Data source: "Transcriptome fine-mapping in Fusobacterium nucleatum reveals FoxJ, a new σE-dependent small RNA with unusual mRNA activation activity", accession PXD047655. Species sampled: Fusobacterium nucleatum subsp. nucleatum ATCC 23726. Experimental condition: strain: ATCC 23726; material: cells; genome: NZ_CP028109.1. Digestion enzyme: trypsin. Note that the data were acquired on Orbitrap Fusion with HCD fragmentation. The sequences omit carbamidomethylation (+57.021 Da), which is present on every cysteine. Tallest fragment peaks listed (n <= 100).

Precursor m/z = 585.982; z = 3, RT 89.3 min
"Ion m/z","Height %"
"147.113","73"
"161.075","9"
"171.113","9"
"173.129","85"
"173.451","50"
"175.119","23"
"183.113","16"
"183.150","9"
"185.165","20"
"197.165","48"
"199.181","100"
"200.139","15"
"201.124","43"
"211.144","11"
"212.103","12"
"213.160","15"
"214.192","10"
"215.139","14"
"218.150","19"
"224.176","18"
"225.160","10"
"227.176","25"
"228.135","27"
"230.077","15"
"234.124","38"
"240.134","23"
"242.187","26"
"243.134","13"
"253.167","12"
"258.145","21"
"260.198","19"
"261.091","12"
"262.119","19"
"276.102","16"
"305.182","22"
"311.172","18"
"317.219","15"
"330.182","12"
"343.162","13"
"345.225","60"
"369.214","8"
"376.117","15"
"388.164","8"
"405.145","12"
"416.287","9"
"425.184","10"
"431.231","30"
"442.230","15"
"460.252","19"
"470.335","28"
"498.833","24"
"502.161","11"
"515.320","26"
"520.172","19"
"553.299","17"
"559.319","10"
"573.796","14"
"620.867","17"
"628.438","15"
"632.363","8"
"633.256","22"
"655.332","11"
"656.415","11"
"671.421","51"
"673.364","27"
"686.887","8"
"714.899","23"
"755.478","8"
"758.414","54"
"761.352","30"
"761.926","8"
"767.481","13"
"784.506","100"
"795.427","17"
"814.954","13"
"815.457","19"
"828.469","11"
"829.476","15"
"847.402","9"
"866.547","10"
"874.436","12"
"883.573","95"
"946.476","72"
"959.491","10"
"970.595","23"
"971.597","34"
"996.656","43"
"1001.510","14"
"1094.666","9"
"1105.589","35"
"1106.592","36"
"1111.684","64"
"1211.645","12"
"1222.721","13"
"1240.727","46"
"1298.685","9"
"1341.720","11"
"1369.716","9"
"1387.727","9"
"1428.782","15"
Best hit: ILNFYPNVYKDEIK
Probability: 90%
Not ruled out: n/a
Monoisotopic mass: 1754.9243 Da | Bonds covered: 6 of 13 | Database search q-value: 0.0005 | Measured neutral mass: 1754.924 Da | Residues the ladder does not order: N3-Y5, P6-V8, K10-E12
Fragment assignments:
* 147.113 = y1
* 199.181 = a2
* 227.176 = b2
* 260.198 = y2
* 553.299 = y9 2+
* 632.363 = y5
* 795.427 = y6
* 1105.589 = y9
* 1106.592 = y9 13C
Likely co-fragmented peptide: KLSGMEDLVLRPLSAK [z=3] - y2 218.150, b2 242.187, y3 305.182, y5 515.320, y6 671.421, b7 761.352, y7 784.506, b8 874.436, y8 883.573, y9 996.656, y10 1111.684, y11 1240.727, y13 1428.782